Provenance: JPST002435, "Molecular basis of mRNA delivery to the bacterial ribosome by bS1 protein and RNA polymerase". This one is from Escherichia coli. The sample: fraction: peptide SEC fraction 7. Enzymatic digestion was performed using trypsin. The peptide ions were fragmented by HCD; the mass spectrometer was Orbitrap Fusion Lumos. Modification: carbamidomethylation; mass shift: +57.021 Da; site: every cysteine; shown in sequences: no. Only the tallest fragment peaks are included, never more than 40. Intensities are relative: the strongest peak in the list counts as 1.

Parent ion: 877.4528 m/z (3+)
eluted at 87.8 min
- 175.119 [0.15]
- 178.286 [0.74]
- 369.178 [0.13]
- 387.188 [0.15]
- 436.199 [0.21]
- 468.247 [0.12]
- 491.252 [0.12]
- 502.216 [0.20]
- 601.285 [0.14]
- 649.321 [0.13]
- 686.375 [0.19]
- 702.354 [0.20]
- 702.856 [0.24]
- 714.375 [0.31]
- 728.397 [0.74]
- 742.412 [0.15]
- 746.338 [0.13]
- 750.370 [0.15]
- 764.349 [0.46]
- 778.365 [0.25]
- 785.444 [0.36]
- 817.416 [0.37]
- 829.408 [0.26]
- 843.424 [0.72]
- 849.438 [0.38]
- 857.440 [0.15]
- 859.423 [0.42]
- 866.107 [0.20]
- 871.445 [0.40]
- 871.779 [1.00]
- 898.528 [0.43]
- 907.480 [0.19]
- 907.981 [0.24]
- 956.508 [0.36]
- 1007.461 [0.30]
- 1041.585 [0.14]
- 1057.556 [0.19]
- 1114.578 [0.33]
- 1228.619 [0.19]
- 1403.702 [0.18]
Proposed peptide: TDLDKLVIE(+14.02)METNGTIDPE(+14.02)EAIR
Estimated probability: 0.45
Lower-ranked matches: TDLDKLVIE(+14.02)METNGTIDPEE(+14.02)AIR, 0.45
Protein: DNA-directed RNA polymerase subunit alpha (rpoA, P0A7Z6) | Neutral mass: 2629.337 Da
Ions assigned under the best match:
- 175.119 [0.15] y1
- 178.286 [0.74] n/a
- 369.178 [0.13] n/a
- 387.188 [0.15] int. GTID
- 436.199 [0.21] n/a
- 468.247 [0.12] n/a
- 491.252 [0.12] n/a
- 502.216 [0.20] n/a
- 601.285 [0.14] n/a
- 649.321 [0.13] n/a
- 686.375 [0.19] b6
- 702.354 [0.20] n/a
- 702.856 [0.24] n/a
- 714.375 [0.31] n/a
- 728.397 [0.74] y6
- 742.412 [0.15] n/a
- 746.338 [0.13] n/a
- 750.370 [0.15] b13-NH3^2+
- 764.349 [0.46] n/a
- 778.365 [0.25] n/a
- 785.444 [0.36] b7
- 817.416 [0.37] n/a
- 829.408 [0.26] b15-NH3^2+
- 843.424 [0.72] y7
- 849.438 [0.38] n/a
- 857.440 [0.15] n/a
- 859.423 [0.42] n/a
- 866.107 [0.20] n/a
- 871.445 [0.40] precursor-H2O^3+
- 871.779 [1.00] precursor-NH3^3+
- 898.528 [0.43] b8
- 907.480 [0.19] n/a
- 907.981 [0.24] n/a
- 956.508 [0.36] y8
- 1007.461 [0.30] n/a
- 1041.585 [0.14] b9
- 1057.556 [0.19] y9
- 1114.578 [0.33] y10
- 1228.619 [0.19] y11
- 1403.702 [0.18] n/a